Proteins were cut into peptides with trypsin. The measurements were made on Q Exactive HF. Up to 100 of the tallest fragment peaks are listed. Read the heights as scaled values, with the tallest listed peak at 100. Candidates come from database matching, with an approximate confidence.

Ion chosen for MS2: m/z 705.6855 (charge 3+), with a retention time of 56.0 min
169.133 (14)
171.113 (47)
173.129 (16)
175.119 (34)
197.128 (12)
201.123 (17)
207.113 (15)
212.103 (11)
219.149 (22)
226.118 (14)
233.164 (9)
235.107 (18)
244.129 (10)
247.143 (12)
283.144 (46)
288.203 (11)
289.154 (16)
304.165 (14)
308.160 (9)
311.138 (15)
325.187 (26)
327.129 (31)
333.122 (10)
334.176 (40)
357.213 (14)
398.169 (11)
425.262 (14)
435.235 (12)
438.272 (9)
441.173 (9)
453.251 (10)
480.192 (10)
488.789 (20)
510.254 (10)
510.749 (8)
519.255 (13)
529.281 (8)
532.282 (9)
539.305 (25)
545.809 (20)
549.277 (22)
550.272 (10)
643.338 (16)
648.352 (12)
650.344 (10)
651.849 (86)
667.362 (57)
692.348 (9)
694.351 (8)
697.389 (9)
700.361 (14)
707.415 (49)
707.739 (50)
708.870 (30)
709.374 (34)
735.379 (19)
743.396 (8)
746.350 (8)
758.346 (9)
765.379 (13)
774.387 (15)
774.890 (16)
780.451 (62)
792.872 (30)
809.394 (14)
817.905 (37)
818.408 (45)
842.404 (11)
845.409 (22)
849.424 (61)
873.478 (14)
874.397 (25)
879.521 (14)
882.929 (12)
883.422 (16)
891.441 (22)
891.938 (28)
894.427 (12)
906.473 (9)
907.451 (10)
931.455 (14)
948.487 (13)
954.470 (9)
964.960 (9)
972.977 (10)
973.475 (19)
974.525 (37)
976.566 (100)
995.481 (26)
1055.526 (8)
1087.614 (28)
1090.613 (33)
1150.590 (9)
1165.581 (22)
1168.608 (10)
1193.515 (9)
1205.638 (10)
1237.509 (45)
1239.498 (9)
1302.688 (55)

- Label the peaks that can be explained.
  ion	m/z
y1	175.119
y2	288.203
y3	425.262
y4	539.305
y5	667.362
y6	780.451
y7	879.521
y8	976.566
y8(2+)	488.789
y9	1090.613
y9(2+)	545.809
y10	1205.638
y11	1302.688
y11(2+)	651.849
y12(2+)	708.870
y13(2+)	774.387
y14(2+)	817.905
y15(2+)	891.441
y16(2+)	972.977
b2	171.113
b3	334.176
y11-NH3(2+)	643.338
y12-NH3(2+)	700.361
y13-H2O(2+)	765.379
y14-NH3(2+)	809.394
y15-NH3(2+)	882.929
internal NPD	327.129
internal SMN	333.122
internal YFS	398.169
internal PVIQ	438.272
internal NPDN	441.173
internal FSMN	480.192
y12(2+) 13C	709.374
y13(2+) 13C	774.890
y14(2+) 13C	818.408
y15(2+) 13C	891.938
y16(2+) 13C	973.475

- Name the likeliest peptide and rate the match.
  VAYFSMNPDNPVIQNHIR
Confidence in the match: almost certain
Runners-up: none

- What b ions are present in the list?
  b2 and b3.

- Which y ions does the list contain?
  y1, y2, y3, y4, y5, y6, y7, y8, y9, y10, y11, y12, y13, y14, y15 and y16.

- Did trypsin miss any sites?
  None present.

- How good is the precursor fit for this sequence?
  Theory gives m/z 705.6862; the error is then -1.0 ppm.